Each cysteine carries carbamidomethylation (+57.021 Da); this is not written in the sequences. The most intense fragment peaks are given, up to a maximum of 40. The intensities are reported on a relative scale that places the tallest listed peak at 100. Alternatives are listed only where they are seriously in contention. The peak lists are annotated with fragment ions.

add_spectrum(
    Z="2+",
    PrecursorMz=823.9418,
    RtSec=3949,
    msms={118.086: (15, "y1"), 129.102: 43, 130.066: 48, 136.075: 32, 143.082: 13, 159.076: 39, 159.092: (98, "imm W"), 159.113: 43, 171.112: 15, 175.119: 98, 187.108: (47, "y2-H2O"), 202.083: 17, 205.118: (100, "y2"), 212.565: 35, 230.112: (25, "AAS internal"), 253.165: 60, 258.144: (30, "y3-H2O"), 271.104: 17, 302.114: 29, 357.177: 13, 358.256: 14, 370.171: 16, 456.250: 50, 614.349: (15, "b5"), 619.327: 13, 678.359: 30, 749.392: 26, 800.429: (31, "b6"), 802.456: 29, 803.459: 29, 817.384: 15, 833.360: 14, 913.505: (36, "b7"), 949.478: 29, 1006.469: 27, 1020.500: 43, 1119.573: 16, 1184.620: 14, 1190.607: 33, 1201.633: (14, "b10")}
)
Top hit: KKLEDWINSSVAASV - 0.90
Modifications: none | Calculated mass: 1645.8675 Da | Mass error: +0.9 ppm | Explained intensity: 31%

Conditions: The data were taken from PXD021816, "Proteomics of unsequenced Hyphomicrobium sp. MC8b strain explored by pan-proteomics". Biological source: Hyphomicrobium sp. MC8b. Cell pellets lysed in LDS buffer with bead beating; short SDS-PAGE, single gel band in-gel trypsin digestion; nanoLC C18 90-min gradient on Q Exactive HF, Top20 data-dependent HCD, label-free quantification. Recorded for this sample: strain: MC8b; material: cells; medium: mineral minimal medium; time: exponential phase; genome: PRJEB40967. Digestion: trypsin. Source instrument: Q Exactive HF.